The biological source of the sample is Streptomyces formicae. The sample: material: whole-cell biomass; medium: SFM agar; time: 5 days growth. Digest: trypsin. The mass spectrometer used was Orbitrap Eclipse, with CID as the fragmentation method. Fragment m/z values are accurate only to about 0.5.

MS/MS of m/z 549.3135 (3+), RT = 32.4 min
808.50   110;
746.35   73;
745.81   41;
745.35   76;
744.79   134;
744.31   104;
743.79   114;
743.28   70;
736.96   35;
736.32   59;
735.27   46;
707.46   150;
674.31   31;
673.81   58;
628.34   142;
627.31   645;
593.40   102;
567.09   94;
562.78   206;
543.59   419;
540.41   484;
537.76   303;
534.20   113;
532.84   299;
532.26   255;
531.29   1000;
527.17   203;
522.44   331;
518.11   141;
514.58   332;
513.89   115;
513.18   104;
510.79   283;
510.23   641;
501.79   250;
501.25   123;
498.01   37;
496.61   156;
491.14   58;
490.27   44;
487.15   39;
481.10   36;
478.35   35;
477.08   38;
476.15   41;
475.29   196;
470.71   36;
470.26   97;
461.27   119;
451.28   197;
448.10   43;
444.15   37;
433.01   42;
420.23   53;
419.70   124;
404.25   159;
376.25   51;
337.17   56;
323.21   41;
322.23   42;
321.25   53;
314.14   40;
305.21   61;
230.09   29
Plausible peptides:
* (tmtpro)-GAGHPNTNAAK(tmtpro) (confidence 0.99)
Calculated mass: 1644.9193 Da
Matched intensity: 35%
Protein match: L-fuco-beta-pyranose dehydrogenase (KY5_7377, A0A291QLS4)
Location: 399-409
Protein's organism: Streptomyces formicae
Order not fixed by the main ion series: G1-G3, P5-N6
Matched peaks: b6(2+) = 419.70, y1 = 451.28, b7(2+) = 470.26, b3 = 490.27, y7(2+) = 510.23, y2 = 522.44, b8(2+) = 527.17, parent-H2O(3+) = 543.59, b9(2+) = 562.78, y3 = 593.40, b4 = 627.31, b4+i = 628.34, y4 = 707.46, y5 = 808.50